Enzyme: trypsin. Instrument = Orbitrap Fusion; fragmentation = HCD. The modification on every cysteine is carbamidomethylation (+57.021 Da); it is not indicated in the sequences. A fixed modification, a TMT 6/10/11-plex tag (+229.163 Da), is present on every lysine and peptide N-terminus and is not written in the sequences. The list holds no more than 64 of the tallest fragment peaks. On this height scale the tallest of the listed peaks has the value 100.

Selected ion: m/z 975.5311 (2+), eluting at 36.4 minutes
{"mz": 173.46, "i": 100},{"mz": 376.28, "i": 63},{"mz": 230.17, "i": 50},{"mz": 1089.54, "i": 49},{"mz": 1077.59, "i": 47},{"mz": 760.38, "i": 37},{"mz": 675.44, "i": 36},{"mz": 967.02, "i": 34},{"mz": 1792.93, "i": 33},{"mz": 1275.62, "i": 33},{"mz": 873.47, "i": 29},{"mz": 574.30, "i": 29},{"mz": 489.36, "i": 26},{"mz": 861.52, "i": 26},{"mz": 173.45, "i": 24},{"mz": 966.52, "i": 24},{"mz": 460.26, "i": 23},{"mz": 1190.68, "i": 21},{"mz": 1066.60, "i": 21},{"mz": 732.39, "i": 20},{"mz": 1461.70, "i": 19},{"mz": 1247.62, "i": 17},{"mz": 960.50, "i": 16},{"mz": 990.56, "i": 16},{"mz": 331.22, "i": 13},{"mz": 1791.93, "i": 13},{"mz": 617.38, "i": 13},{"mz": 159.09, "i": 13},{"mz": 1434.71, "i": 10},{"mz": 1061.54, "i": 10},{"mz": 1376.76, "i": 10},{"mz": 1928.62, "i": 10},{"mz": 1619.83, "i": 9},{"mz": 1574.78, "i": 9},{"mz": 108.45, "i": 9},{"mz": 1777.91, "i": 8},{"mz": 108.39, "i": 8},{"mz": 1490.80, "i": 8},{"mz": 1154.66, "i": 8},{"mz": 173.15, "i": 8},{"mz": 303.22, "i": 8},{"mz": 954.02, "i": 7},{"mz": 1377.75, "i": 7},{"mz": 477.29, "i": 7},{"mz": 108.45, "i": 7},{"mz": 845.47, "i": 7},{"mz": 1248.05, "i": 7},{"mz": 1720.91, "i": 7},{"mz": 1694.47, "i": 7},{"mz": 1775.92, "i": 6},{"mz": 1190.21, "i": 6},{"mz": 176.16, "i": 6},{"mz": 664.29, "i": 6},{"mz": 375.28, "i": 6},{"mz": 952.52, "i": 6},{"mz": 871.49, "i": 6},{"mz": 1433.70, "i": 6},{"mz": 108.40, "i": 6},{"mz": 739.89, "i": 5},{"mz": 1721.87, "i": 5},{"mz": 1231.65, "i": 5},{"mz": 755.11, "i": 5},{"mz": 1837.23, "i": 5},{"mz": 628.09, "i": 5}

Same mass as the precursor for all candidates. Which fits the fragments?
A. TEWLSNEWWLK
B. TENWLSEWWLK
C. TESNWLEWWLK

B: TENWLSEWWLK. Matched ions (b and y): 14 for A, 20 for B and 14 for C.

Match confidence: very strong, 99%
Identified fragments:
- 159.09: W immonium
- 230.17: intact tag
- 303.22: a1
- 331.22: b1
- 376.28: y1
- 460.26: b2
- 489.36: y2
- 574.30: b3
- 675.44: y3
- 732.39: a4
- 760.38: b4
- 845.47: a5
- 861.52: y4
- 873.47: b5
- 960.50: b6
- 966.52: precursor-H2O++
- 967.02: precursor-NH3++
- 990.56: y5
- 1061.54: a7
- 1077.59: y6
- 1089.54: b7
- 1190.68: y7
- 1247.62: a8
- 1275.62: b8
- 1376.76: y8
- 1433.70: a9
- 1461.70: b9
- 1490.80: y9
- 1574.78: b10
- 1619.83: y10